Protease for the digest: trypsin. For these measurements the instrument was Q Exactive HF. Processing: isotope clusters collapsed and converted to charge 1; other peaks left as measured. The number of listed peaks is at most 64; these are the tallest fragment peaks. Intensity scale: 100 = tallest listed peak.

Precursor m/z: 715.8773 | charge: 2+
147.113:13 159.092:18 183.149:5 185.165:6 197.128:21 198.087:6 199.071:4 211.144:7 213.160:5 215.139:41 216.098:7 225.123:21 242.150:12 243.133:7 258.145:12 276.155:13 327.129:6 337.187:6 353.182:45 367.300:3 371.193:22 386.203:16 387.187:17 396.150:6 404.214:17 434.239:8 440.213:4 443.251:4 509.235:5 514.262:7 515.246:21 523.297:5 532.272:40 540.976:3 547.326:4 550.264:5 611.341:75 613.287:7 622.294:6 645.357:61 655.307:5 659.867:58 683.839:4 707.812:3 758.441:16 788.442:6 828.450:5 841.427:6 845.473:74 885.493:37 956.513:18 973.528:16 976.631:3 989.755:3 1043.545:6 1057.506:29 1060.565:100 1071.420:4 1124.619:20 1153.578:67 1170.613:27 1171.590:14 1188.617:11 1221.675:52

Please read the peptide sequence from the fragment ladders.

Precursor (2+) at m/z 715.8773: neutral mass 1429.740 Da.

Starting from water plus a proton (19.018), the y series reads from the C-terminus:
y1 147.113: +128.095 = K
y2 276.155: +129.042 = E
y3 404.214: +128.059 = Q
y4 532.272: +128.058 = Q
y5 645.357: +113.085 = L/I
y6 758.441: +113.084 = L/I
y7 845.473: +87.032 = S
y8 973.528: +128.055 = Q
y9 1060.565: +87.037 = S
y10 1188.617: +128.052 = Q
Subtract the last y ion from the whole peptide (MH+): 242.13 = possibly E + L/I, or K + N (order not shown)

With a proton (1.007) as the starting point, the b ladder from the N-terminus reads:
b2 243.133: +242.126 = possibly E + L/I, or K + N (order not shown)
b3 371.193: +128.060 = Q

Putting the steps together: [242.126]QSQSLLQQEK. This is not a full sequence. I and L are not distinguished.

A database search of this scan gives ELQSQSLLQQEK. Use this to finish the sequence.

242.126 Da is EL, whose residues add up to 242.127.
Its calculated mass is 1429.741 Da, and the precursor gives 1429.740.

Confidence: confident
Matched peaks:
- y1, 147.11
- y2, 276.16
- y3, 404.21
- y4, 532.27
- y5, 645.36
- y6, 758.44
- y7, 845.47
- y8, 973.53
- y9, 1060.57
- y10, 1188.62
- b2, 243.13
- b3, 371.19
- y2-H2O, 258.15
- y3-H2O, 386.20
- y3-NH3, 387.19
- y4-H2O, 514.26
- y4-NH3, 515.25
- y7-NH3, 828.45
- y8-NH3, 956.51
- y9-NH3, 1043.55
- y10-H2O, 1170.61
- y10-NH3, 1171.59
- b2-H2O, 225.12
- b3-H2O, 353.18
- b4-H2O, 440.21
- b6-H2O, 655.31
- a2, 215.14
- QS-H2O internal, 198.09
- QS internal, 216.10
- LQ internal, 242.15